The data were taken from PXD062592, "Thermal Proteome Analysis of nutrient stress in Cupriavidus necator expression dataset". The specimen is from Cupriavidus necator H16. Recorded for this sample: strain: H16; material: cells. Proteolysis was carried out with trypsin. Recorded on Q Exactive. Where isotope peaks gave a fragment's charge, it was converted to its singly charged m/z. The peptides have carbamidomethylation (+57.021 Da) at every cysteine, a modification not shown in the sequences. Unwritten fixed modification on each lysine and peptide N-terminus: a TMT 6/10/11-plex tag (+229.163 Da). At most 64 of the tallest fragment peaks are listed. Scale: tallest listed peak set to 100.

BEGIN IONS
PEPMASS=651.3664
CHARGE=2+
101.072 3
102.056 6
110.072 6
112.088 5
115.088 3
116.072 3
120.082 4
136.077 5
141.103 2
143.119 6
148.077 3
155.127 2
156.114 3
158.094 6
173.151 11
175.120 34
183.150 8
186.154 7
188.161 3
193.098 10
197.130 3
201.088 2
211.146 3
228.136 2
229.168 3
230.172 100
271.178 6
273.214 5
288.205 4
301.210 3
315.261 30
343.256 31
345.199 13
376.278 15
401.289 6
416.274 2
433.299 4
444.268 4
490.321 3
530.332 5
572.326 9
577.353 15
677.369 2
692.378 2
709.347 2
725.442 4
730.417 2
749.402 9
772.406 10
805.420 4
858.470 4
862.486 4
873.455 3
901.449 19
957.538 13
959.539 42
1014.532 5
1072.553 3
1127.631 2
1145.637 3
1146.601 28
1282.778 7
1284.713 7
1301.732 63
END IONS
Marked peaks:
- tag ion, 230.172
- precursor, 1301.732
- y(1), 175.120
- b(6), 901.449
- b(1), 345.199
- y(8), 957.538
- b(5), 772.406
- b(3), 572.326
- E immonium, 102.056
- y(1)-NH3, 158.094
- y(2)-NH3, 271.178
- y(3), 401.289
- b(7), 1014.532
- y(4), 530.332
- R-NH3 immonium, 112.088
- b(2), 444.268
- y(7), 858.470
- y(2), 288.205
- Q immonium, 101.072
- a(6), 873.455
- a(2), 416.274
- b(8), 1127.631
- y(6), 730.417
ID: DVQAEEILR
Assignment confidence: 0.99
PTMs: only the fixed ones
Formula: C53[13C]4H97N14[15N]O19
Precursor error: -0.6 ppm
Bonds covered: 7 of 8
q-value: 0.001
Species: Cupriavidus necator
Residues whose order the peaks leave open: A4-E5